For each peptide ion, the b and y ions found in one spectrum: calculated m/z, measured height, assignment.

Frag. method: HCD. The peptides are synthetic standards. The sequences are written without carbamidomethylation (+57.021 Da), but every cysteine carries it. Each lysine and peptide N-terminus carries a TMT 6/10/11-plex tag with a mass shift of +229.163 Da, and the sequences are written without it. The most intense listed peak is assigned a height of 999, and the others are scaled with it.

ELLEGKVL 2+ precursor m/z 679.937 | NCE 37
231.170 100 (y2+)
359.213 999 (b1+)
472.297 749 (b2+)
564.855 689 (b6++)
585.381 569 (b3+)
588.428 100 (y3+)
614.389 509 (b7++)
645.450 669 (y4+)
714.424 519 (b4+)
771.445 130 (b5+)
774.492 470 (y5+)
887.576 370 (y6+)
1000.660 340 (y7+)

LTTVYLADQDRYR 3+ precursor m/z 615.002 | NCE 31
247.645 799 (y3++)
369.188 999 (y5++)
644.418 400 (b4+)
807.481 400 (b5+)

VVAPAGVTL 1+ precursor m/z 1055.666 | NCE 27
329.239 190 (b1+)
428.307 390 (b2+)
499.344 999 (b3+)
557.329 290 (y6+)
596.397 30 (b4+)
628.366 130 (y7+)
667.434 150 (b5+)
724.456 140 (b6+)
727.435 40 (y8+)
823.524 370 (b7+)
924.572 150 (b8+)

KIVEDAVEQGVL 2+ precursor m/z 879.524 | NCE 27
132.102 10 (y1+)
231.170 20 (y2+)
416.250 70 (y4+)
545.293 30 (y5+)
557.847 150 (b6++)
587.428 30 (b1+)
607.381 270 (b7++)
671.903 360 (b8++)
700.512 20 (b2+)
735.932 490 (b9++)
764.443 999 (b10++)
813.977 579 (b11++)
928.623 10 (b4+)
1043.650 30 (b5+)
1114.687 30 (b6+)
1213.756 70 (b7+)
1342.798 40 (b8+)

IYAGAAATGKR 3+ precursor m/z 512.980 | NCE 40
175.119 30 (y1+)
343.254 420 (b1+)
381.245 60 (y5++)
416.764 40 (y6++)
452.282 70 (y7++)
506.318 180 (b2+)
516.312 280 (y9++)
597.843 999 (y10++)
634.376 739 (b4+)
705.413 619 (b5+)
761.483 80 (y5+)
776.450 210 (b6+)
832.520 60 (y6+)
903.557 150 (y7+)
1031.616 170 (y9+)
1194.679 190 (y10+)

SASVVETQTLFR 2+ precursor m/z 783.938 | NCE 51
175.119 500 (y1+)
317.202 400 (b1+)
322.187 90 (y2+)
388.239 350 (b2+)
435.271 50 (y3+)
475.271 999 (b3+)
536.319 30 (y4+)
574.340 769 (b4+)
664.378 10 (y5+)
673.408 320 (b5+)
765.425 30 (y6+)
802.451 180 (b6+)
903.498 20 (b7+)

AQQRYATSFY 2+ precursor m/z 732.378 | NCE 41
182.081 350 (y1+)
301.207 719 (b1+)
329.150 263 (y2+)
429.266 999 (b2+)
438.748 105 (b5++)
474.267 175 (b6++)
524.790 175 (b7++)
557.324 561 (b3+)
568.307 245 (b8++)
641.841 88 (b9++)
713.426 123 (b4+)
876.489 53 (b5+)
907.431 158 (y7+)
947.526 70 (b6+)
1035.489 105 (y8+)
1048.574 53 (b7+)
1135.606 53 (b8+)
1163.548 140 (y9+)

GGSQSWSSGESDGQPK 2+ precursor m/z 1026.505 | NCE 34
287.192 50 (b1+)
344.213 40 (b2+)
376.276 60 (y1+)
431.245 60 (b3+)
473.328 999 (y2+)
559.304 130 (b4+)
601.387 20 (y3+)
646.336 120 (b5+)
658.409 460 (y4+)
773.435 30 (y5+)
832.415 90 (b6+)
860.468 70 (y6+)
919.447 70 (b7+)
989.510 20 (y7+)
1006.479 40 (b8+)
1046.532 40 (y8+)
1063.501 20 (b9+)
1133.564 30 (y9+)
1192.543 40 (b10+)
1220.596 40 (y10+)
1394.602 90 (b12+)
1406.675 10 (y11+)
1579.682 30 (b14+)

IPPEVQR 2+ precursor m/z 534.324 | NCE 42
175.119 300 (y1+)
303.178 60 (y2+)
343.254 659 (b1+)
363.201 60 (y6++)
402.246 220 (y3+)
440.307 40 (b2+)
628.341 210 (y5+)
666.402 220 (b4+)
725.394 999 (y6+)
765.471 60 (b5+)